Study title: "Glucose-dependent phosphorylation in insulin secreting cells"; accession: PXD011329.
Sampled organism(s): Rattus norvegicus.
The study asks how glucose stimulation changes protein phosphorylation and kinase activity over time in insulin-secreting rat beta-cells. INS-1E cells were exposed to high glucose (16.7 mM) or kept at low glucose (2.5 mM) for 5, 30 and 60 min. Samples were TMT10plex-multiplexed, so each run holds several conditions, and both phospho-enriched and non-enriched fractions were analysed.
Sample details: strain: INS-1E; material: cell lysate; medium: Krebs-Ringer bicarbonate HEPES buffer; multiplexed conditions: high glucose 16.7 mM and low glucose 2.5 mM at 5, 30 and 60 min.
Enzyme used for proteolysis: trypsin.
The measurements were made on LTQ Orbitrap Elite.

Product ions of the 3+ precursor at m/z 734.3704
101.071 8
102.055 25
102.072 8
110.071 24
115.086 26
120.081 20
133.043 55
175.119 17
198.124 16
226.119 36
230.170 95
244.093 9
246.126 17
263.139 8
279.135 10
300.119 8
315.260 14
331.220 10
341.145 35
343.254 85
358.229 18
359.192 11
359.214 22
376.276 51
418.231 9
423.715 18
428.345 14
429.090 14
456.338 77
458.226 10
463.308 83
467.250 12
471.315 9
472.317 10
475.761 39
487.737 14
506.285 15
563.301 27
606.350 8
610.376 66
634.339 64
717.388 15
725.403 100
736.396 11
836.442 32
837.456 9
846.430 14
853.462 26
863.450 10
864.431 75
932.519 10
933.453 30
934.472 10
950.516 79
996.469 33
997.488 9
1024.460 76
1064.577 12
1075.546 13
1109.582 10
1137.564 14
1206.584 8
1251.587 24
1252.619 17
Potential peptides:
1) [TMT6plex]-EFGATEC[Carbamidomethyl]INPQDFSK[TMT6plex] - almost certain
Monoisotopic mass: 2200.0876 Da | Bonds covered: 12 of 14 | Stretches of unproven order: T5-E6, I8-N9
Explained peaks:
376.276,y1
463.308,y2
610.376,y3
725.403,y4
853.462,y5
950.516,y6
475.761,y6 2+
359.214,b1
506.285,b2
563.301,b3
634.339,b4
864.431,b6
1024.460,b7
1251.587,b9
836.442,y5-NH3
418.231,y5-H2O 2+
467.250,y6-NH3 2+
331.220,a1
996.469,a7
198.124,internal-PQ-CO
226.119,internal-PQ
244.093,internal-QD
341.145,internal-PQD
101.071,Q immonium
102.055,E immonium
120.081,F immonium
133.043,C(cam) immonium
230.170,intact tag